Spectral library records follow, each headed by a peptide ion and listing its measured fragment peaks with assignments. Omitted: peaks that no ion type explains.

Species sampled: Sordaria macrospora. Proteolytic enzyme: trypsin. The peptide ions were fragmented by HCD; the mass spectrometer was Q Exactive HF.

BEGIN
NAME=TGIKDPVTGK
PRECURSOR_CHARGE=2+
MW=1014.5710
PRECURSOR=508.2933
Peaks
72.082; 207 imm. V
74.061; 30 a1
84.082; 231 imm. K-NH3
86.097; 416 imm. L/I
129.103; 387 y1-H2O
130.086; 65 y1-NH3
147.113; 144 y1
159.077; 33 b2
186.124; 33 y2-H2O
187.108; 999 y2-NH3
204.135; 138 y2
244.131; 21 KD internal
298.177; 18 PVT internal
305.182; 200 y3
312.156; 17 DPV internal
497.272; 21 b5-H2O
501.306; 210 y5
515.286; 126 b5
616.335; 104 y6
744.427; 66 y7
END
How sure: 0.99

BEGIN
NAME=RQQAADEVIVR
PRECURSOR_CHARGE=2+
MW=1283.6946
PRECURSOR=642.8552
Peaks
175.119; 999 y1
486.339; 196 y4
615.379; 361 y5
670.325; 279 b6
898.441; 347 b8
1011.518; 200 b9
END
How sure: 0.99

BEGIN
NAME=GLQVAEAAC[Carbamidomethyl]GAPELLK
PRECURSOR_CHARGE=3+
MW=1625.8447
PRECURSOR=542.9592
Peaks
129.102; 281 y1-H2O
130.087; 165 y1-NH3
133.043; 439 imm. C(cam)
143.118; 999 a2
147.113; 388 y1
171.113; 497 b2
173.092; 171 AE-CO internal
199.108; 122 PE-CO internal
200.140; 160 QV-CO internal
201.088; 328 AE internal
215.139; 60 EL-CO internal
218.059; 73 C[Carbamidomethyl]G internal
227.103; 517 PE internal
228.135; 72 QV internal
242.151; 54 LQ internal
243.133; 54 EL internal
260.198; 246 y2
272.124; 203 AEA internal
289.097; 181 AC[Carbamidomethyl]G internal
299.172; 383 b3
300.154; 49 VAE internal
340.187; 584 PEL internal
355.161; 55 GAPE internal
371.194; 59 VAEA internal
373.280; 199 y3
453.272; 64 PELL internal
599.378; 998 y5
669.363; 69 b7
727.437; 625 y7
887.469; 270 y8
958.508; 72 y9
END
How sure: 0.99

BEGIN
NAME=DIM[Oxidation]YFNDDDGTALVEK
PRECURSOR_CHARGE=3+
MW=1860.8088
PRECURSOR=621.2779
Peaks
129.103; 125 y1-H2O
130.087; 106 y1-NH3
136.076; 259 imm. Y
147.114; 193 y1
201.124; 999 a2
229.119; 289 b2
258.145; 256 y2-H2O
276.156; 134 y2
375.224; 241 y3
376.154; 689 b3
385.244; 77 TALV internal
539.213; 80 b4
559.345; 238 y5
717.409; 125 y7
END
How sure: 0.99